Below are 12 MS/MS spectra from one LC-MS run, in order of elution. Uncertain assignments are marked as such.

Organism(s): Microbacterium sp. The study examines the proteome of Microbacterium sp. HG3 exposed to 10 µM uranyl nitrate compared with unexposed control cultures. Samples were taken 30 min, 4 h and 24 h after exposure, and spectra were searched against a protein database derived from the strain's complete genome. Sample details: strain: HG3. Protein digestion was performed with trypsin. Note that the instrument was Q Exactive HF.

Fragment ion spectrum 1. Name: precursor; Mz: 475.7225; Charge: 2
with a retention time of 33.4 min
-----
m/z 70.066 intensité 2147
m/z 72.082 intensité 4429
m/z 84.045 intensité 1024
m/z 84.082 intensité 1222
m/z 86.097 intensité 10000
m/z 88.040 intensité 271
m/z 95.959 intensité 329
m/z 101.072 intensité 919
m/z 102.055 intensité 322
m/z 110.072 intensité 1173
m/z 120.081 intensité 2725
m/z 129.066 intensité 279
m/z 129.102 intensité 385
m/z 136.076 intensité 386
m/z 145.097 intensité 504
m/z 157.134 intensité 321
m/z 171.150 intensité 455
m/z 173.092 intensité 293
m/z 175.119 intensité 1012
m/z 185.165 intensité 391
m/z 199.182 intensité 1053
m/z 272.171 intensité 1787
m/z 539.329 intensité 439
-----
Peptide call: unidentified

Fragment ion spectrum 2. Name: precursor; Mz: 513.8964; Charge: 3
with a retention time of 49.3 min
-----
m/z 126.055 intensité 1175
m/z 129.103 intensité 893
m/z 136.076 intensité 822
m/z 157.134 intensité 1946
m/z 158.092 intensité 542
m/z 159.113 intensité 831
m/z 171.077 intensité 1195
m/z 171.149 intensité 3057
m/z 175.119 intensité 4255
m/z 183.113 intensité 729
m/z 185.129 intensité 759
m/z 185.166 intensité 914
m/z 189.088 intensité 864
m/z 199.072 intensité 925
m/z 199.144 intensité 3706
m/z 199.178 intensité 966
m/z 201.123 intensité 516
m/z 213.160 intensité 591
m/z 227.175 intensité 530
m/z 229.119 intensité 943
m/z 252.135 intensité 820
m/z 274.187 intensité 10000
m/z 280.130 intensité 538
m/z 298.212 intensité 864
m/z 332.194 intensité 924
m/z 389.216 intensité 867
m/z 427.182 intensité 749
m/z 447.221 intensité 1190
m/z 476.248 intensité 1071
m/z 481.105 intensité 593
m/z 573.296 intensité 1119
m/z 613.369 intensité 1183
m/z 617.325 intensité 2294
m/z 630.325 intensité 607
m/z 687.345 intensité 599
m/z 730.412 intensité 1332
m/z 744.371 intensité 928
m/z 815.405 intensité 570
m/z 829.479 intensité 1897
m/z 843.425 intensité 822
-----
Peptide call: DADGFLDAMAGSDVR
Match probability: 0.70
Interpreted peaks: 158.09 = y1-NH3; 175.12 = y1; 274.19 = y2; 389.22 = y3; 447.22 = internal FLDA; 476.25 = y4

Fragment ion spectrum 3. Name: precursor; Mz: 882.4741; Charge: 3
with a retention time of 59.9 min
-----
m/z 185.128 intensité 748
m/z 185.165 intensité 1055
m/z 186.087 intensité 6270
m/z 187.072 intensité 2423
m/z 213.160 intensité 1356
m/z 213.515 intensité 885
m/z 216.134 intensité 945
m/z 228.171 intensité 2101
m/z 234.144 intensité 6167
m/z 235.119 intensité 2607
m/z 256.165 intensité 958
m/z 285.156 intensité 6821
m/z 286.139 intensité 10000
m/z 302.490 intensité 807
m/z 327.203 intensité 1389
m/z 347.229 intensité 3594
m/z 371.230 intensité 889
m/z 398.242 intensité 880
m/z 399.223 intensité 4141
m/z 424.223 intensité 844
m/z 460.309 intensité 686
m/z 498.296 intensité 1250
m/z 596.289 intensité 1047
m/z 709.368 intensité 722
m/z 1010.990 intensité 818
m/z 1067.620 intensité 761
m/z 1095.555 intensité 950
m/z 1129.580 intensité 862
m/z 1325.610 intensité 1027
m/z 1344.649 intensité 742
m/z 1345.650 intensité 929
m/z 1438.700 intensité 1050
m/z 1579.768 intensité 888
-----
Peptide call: no confident match

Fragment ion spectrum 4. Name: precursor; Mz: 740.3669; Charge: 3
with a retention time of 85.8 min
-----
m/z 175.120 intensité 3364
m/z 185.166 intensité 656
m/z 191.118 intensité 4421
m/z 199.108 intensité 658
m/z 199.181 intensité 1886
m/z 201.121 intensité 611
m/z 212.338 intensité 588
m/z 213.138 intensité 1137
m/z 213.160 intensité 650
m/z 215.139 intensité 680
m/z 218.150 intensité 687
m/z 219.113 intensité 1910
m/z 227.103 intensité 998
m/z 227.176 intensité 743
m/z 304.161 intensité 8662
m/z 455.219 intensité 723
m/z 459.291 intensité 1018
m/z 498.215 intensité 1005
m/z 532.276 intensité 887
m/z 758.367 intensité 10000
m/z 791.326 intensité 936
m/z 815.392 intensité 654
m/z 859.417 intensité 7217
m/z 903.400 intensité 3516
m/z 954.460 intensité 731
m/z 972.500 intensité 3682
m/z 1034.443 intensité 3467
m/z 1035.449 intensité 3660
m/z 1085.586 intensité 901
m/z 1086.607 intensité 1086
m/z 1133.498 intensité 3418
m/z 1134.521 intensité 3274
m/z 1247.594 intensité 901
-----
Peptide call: MTHQYELMVILTPEIDER selected as M+1
Match probability: 0.90
Elemental formula: C97H156N24O31S2; Intensity explained: 75%
Interpreted peaks: 175.12 = y1; 185.17 = internal VI-CO; 199.11 = internal TP; 199.18 = internal IL-CO; 213.16 = internal VI; 215.14 = internal LT; 227.10 = internal PE; 227.18 = internal IL; 304.16 = y2; 498.22 = b4; 532.28 = y4; 758.37 = y6; 859.42 = y7; 903.40 = b7; 972.50 = y8; 1034.44 = b8; 1035.45 = b8 iso1; 1085.59 = y9; 1133.50 = b9

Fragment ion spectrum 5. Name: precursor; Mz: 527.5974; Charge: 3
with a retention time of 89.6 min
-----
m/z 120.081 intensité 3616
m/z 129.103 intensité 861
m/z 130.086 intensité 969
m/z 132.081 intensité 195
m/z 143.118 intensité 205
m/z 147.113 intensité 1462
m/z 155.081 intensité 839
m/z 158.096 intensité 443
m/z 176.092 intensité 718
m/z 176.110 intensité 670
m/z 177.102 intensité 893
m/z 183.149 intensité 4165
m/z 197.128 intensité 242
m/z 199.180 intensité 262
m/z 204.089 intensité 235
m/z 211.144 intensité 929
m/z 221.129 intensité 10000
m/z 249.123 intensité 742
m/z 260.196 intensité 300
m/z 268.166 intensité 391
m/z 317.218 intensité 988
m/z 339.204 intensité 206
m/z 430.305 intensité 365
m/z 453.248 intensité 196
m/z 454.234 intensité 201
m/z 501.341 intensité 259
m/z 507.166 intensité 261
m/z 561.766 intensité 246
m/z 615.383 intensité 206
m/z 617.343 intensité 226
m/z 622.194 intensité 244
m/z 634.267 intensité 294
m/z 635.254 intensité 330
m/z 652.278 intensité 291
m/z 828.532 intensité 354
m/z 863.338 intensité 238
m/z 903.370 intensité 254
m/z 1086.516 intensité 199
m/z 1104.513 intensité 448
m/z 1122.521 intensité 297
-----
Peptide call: unassigned

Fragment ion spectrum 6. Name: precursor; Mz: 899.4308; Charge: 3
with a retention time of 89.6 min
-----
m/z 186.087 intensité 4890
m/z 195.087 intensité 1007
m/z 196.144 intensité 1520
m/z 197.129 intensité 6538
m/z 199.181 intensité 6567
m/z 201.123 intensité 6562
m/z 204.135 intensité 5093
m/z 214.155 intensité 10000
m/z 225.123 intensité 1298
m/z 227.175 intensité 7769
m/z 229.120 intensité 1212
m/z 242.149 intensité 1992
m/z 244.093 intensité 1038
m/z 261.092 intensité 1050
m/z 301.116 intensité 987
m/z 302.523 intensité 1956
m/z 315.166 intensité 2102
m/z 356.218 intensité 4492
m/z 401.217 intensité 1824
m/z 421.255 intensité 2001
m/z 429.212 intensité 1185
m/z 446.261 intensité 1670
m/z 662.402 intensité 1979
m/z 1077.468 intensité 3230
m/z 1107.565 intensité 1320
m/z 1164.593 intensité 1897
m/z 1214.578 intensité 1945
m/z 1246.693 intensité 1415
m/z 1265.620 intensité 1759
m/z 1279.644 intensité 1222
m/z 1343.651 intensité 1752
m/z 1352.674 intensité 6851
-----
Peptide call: no peptide assigned

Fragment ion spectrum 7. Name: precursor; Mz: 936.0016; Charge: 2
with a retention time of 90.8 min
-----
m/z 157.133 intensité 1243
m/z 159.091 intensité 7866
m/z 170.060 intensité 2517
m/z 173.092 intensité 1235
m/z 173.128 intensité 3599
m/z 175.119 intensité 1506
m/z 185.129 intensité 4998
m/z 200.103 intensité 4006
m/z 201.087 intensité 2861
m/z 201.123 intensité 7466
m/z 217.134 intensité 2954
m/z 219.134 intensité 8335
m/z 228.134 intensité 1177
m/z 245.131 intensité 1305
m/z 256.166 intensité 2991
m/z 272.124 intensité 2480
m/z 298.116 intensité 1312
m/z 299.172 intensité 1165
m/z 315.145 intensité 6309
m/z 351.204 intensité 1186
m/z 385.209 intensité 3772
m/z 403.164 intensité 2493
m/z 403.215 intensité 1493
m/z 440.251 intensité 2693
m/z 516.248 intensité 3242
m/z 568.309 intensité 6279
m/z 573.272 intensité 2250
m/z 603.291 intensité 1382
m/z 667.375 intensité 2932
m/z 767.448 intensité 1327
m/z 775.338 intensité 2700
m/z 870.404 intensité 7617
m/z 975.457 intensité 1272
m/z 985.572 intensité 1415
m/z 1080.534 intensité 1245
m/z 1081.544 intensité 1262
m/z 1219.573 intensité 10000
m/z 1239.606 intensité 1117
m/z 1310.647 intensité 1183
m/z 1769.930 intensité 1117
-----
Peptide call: not identified

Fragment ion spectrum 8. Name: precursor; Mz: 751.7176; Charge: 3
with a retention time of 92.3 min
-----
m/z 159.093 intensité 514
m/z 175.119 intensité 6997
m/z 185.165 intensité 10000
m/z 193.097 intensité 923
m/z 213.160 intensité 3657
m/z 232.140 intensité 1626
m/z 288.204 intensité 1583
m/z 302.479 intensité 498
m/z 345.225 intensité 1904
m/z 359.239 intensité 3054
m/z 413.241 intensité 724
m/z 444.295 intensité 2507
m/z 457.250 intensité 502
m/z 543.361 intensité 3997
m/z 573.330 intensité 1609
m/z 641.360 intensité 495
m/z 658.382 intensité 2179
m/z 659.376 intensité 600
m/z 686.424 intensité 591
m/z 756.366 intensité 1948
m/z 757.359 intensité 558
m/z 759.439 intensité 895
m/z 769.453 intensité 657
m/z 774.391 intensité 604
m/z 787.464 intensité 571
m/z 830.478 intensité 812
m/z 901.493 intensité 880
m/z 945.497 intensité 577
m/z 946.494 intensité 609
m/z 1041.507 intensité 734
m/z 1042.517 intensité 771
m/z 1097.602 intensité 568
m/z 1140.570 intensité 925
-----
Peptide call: none found

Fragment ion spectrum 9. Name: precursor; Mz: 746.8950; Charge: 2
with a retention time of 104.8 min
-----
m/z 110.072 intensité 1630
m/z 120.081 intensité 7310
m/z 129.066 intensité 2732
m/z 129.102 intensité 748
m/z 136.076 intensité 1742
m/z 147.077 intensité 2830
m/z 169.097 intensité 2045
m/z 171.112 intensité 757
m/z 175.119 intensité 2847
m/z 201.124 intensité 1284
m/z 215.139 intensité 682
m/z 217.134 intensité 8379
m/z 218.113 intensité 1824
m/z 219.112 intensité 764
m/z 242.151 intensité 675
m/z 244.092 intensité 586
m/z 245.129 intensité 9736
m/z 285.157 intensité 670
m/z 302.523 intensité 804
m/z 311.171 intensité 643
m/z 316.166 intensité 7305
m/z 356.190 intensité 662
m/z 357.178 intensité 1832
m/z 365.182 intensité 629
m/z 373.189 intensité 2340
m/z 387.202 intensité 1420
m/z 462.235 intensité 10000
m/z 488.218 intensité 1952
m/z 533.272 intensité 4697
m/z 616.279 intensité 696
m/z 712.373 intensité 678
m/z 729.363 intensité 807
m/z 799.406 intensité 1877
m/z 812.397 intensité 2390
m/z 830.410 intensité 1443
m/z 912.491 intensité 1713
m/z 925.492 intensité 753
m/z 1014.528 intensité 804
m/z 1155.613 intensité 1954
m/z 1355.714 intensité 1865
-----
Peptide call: no peptide assigned
Some peaks fit a peptide that may have been co-isolated: IGNAIDSIVSLGSVLSGTHLER, charge 3, m/z 746.74; its peaks: 171.11 = b2; 175.12 = y1; 285.16 = b3; 712.37 = y6; 799.41 = y7; 912.49 = y8; 1155.61 = y11

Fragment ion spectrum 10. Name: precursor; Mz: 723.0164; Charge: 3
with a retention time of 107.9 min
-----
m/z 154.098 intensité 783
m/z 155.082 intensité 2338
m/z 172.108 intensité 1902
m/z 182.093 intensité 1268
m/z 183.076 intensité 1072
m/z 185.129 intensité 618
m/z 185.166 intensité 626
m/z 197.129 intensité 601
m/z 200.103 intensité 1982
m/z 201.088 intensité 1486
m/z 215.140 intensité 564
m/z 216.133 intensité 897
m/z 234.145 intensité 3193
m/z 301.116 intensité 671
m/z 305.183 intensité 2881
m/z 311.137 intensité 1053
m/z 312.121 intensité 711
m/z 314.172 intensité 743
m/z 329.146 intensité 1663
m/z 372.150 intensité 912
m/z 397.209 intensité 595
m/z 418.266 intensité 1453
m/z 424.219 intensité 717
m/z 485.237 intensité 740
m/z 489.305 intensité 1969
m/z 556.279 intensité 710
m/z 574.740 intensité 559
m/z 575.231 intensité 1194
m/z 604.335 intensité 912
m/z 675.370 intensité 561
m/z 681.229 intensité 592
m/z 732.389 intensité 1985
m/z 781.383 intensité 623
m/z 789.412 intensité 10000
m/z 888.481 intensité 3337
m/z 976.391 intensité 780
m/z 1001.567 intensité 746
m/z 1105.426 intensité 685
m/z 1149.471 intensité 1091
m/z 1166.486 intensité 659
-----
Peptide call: unassigned

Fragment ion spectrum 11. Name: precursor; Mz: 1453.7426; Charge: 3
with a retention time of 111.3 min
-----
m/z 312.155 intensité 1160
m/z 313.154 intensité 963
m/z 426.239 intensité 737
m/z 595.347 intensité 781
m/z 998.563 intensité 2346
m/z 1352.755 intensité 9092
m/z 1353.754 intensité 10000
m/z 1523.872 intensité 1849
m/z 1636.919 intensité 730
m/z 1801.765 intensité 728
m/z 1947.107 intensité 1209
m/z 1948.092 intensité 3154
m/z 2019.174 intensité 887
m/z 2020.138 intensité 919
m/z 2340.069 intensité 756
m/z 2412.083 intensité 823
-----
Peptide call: no peptide assigned

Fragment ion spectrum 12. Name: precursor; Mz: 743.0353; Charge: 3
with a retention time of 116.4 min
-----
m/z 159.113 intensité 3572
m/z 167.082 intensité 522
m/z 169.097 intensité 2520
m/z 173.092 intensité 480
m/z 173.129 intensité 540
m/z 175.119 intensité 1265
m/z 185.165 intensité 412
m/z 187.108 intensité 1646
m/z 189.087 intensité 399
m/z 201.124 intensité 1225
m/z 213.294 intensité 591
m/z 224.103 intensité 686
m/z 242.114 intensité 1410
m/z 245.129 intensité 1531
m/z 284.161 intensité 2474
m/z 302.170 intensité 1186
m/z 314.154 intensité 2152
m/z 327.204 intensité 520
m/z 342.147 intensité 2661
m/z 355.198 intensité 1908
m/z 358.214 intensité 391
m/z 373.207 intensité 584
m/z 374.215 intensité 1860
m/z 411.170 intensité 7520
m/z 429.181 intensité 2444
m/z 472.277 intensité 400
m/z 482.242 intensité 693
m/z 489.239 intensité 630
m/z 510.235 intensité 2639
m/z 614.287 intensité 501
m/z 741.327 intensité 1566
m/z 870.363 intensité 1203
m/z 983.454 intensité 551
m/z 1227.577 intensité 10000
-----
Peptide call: no confident match